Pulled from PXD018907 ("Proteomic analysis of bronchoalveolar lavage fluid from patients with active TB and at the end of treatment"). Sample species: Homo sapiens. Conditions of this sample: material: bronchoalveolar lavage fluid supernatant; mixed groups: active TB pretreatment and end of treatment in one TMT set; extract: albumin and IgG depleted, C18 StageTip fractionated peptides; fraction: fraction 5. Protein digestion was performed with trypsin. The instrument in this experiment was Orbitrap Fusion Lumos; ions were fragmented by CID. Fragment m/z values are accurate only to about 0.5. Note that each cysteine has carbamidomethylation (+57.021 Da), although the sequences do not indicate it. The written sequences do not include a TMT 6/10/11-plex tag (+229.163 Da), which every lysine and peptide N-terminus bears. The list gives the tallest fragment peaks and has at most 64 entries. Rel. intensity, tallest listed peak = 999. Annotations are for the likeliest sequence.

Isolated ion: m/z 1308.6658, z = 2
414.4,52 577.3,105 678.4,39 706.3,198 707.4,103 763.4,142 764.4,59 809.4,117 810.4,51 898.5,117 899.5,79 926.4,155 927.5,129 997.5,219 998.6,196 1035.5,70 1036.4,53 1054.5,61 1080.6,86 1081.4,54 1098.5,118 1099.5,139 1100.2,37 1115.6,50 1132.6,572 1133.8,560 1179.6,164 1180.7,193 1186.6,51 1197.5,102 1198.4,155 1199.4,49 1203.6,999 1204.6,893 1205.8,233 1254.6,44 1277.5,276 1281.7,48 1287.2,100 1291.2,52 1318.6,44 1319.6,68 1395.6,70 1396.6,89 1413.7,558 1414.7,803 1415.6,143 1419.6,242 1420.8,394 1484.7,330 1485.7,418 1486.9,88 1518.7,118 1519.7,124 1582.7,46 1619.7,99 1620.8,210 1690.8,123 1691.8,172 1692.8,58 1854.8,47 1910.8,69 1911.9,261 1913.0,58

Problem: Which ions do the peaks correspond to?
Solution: y6 at 809.4; y8 +PE at 1035.5; y9 +P at 1132.6; y10 +A at 1203.6; y11 +D at 1318.6; y12 +T at 1419.6; y13 +V at 1518.7; y14 +T at 1619.7; y15 +A at 1690.8; y17 +GY at 1910.8; b2 +AL at 414.4; b3 +Y at 577.3; b4 +E at 706.3; b5 +G at 763.4; b6 +Y at 926.4; b7 +A at 997.5; b8 +T at 1098.5; b9 +V at 1197.5; b11 +TD at 1413.7; b12 +A at 1484.7; y9-NH3 at 1115.6; y10-NH3 at 1186.6; b8-H2O at 1080.6; b9-H2O at 1179.6; b11-H2O at 1395.6; a4 at 678.4; a6 at 898.5; b4 isotope at 707.4; b5 isotope at 764.4; y8 isotope at 1036.4; b8-H2O isotope at 1081.4; y10 isotope at 1204.6; y13 isotope at 1519.7

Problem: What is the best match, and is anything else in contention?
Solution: ALYEGYATVTDAPPECFLTLR
Probability correct: 99%

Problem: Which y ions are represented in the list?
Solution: y6, y8, y9, y10, y11, y12, y13, y14, y15 and y17.